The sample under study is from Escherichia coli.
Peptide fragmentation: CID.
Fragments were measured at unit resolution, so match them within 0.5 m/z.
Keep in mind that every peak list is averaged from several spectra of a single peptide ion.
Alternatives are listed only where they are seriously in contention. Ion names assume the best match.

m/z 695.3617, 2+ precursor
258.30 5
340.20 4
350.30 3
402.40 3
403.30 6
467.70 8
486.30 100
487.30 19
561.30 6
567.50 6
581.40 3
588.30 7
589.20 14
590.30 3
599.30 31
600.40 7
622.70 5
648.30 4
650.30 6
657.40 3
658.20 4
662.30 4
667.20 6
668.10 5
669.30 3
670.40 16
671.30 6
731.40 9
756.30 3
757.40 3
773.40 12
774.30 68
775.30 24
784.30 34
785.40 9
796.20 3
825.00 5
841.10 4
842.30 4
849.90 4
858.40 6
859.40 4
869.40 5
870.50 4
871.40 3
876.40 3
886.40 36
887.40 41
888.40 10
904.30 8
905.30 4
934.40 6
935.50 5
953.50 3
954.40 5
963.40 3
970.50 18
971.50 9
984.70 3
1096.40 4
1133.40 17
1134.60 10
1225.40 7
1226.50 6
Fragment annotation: 486.30 [y4], 599.30 [y5 +L], 670.40 [y6 +A], 784.30 [y7 +N], 970.50 [y8 +W], 1133.40 [y9 +Y], 904.30 [b7], 581.40 [y5-H2O], 953.50 [y8-NH3], 588.30 [b4-H2O], 589.20 [b4-NH3], 773.40 [b6-H2O], 774.30 [b6-NH3], 886.40 [b7-H2O], 887.40 [b7-NH3], 1096.40 [b9-H2O], 1225.40 [b10-H2O], 876.40 [a7], 487.30 [y4 isotope], 590.30 [b4-NH3 isotope], 600.40 [y5 isotope], 671.30 [y6 isotope], 775.30 [b6-NH3 isotope], 785.40 [y7 isotope], 888.40 [b7-NH3 isotope], 905.30 [b7 isotope], 971.50 [y8 isotope], 1134.60 [y9 isotope]
Best hit: QQYWNALPLEK
Estimated confidence: almost certain, 99%
Calculated monoisotopic mass: 1388.7089 Da
Explained intensity: 76%
Source protein: UDP-N-acetylglucosamine--N-acetylmuramyl-(pentapeptide) pyrophosphoryl-undecaprenol N-acetylglucosamine transferase (murG, P17443)
Protein positions: 287-297
Species: Escherichia coli
Order not fixed by the main ion series: P8-K11